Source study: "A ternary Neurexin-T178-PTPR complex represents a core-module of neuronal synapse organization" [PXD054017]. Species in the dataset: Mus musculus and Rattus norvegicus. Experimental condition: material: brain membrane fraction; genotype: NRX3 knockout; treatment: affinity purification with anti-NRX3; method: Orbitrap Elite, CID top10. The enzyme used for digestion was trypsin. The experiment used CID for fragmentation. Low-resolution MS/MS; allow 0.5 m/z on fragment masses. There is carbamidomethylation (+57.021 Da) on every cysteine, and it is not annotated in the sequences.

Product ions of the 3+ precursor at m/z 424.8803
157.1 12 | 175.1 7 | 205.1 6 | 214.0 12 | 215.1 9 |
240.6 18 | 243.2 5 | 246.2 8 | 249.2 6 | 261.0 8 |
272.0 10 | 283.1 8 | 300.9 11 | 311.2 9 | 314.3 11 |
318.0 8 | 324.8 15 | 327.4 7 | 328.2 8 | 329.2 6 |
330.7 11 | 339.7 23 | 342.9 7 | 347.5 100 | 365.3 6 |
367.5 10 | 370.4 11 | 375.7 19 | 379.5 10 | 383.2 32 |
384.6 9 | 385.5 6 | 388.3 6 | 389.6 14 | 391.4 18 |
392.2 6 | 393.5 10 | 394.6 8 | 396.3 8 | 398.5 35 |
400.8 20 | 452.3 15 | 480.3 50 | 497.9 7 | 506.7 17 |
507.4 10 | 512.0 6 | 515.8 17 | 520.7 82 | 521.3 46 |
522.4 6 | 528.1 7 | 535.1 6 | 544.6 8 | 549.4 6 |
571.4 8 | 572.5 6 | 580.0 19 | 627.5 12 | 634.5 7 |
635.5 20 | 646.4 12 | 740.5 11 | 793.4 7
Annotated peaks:
175.1 → y1 +R
246.2 → y2 +A
383.2 → y3 +H
480.3 → y4 +P
627.5 → y5 +F
314.3 → y5++
740.5 → y6 +I
452.3 → y7++ +Y
520.7 → y8++ +H
370.4 → b3 +TMH
646.4 → b5 +YI
793.4 → b6 +F
365.3 → y3-H2O
205.1 → a2
Putative peptide: TMHYIFPHAR (99%)
Modified residues: none; Molecular formula: C59H85N17O13S; Calculated mass: 1271.6233 Da; From protein: Protein piccolo (Pclo, Q9QYX7); Residues: 4415-4424; Organism: Mus musculus; Order not shown by the fragments: T1-M2